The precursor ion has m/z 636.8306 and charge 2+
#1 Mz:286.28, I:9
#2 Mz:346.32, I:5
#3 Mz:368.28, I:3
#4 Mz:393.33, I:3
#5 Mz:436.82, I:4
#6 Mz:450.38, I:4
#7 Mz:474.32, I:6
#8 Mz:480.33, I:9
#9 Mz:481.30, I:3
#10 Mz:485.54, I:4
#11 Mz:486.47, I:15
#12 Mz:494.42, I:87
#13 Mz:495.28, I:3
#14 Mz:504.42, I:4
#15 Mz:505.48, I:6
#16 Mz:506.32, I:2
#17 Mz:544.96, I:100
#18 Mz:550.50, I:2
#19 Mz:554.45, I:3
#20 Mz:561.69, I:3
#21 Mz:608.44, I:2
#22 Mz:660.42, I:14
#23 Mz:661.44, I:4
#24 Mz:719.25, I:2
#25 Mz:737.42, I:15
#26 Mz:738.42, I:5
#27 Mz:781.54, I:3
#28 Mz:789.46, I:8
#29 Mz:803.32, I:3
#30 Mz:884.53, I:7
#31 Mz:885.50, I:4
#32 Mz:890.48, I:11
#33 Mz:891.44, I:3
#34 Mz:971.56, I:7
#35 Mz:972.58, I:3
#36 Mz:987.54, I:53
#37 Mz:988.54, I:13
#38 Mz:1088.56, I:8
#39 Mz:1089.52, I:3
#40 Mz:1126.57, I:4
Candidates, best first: {"ALTPTEWQAQK": 0.99}
Cleavages seen: 8 of 10
Protein's organism: Bdellovibrio bacteriovorus
Measured neutral mass: 1271.647 Da
Order not shown by the fragments: A1-L2, A9-Q10
Fragment annotation: 544.96 y9 2+, 494.42 y8 2+, 987.54 y8, 660.42 y5, 988.54 y8 isotope, 890.48 y7, 286.28 b3, 1088.56 y9, 789.46 y6, 474.32 y4, 346.32 y3, 1126.57 b10, 661.44 y5 isotope, 891.44 y7 isotope, 781.54 b7-H2O, 1089.52 y9 isotope

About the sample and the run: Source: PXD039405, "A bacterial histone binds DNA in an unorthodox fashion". Sample details: organism: Bdellovibrio bacteriovorus; material: cells; extract: sucrose gradient top fraction (soluble cytosolic proteins); method: LTQ Orbitrap Velos, CID, 120 min stepped gradient. enzyme=trypsin. Precursor fragmentation: CID. Fragments were measured at unit resolution, so match them within 0.5 m/z.